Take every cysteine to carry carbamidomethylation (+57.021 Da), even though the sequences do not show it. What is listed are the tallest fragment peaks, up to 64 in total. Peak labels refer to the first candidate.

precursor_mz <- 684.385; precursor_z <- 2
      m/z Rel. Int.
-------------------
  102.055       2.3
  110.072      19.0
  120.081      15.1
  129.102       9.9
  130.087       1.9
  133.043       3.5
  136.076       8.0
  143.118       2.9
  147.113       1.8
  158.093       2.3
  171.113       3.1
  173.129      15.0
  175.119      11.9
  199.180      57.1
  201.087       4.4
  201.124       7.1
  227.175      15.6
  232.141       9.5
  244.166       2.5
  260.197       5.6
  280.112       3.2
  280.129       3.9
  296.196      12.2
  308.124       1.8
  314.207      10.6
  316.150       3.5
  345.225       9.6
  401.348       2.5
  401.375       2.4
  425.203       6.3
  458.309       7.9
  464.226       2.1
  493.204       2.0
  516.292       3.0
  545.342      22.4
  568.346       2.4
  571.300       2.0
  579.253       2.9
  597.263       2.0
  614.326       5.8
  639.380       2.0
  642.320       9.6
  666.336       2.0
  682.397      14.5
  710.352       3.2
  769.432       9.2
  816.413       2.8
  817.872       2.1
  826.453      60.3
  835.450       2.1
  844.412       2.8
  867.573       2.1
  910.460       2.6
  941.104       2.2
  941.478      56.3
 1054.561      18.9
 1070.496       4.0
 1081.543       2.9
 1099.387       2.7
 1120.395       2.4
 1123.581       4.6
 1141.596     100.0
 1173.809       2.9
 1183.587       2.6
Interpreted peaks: 175.119 (y(1)); 232.141 (y(2)); 345.225 (y(3)); 458.309 (y(4)); 545.342 (y(5)); 682.397 (y(6)); 769.432 (y(7)); 826.453 (y(8)); 941.478 (y(9)); 1054.561 (y(10)); 1141.596 (y(11)); 571.300 (y(11)^2); 227.175 (b(2)); 314.207 (b(3)); 910.460 (b(9)); 158.093 (y(1)-NH3); 1123.581 (y(11)-H2O); 296.196 (b(3)-H2O); 199.180 (a(2)); 143.118 (int. IG-CO); 171.113 (int. IG); 173.129 (int. IS-CO); 201.124 (int. IS); 316.150 (int. SLN[+0.9840]); 110.072 (H immonium)
Candidate sequences:
* LISLN[+0.9840]GSHSIIGR | 99%
PTMs: deamidation on N5; Explained intensity: 77%; Bonds covered: 11 of 12; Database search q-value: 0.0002; Measured neutral mass: 1366.755 Da

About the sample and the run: The biological material was derived from Schistosoma mansoni. Recorded for this sample: material: esophageal fragment; time: adult, 45 days after mouse infection. The digest was prepared with trypsin.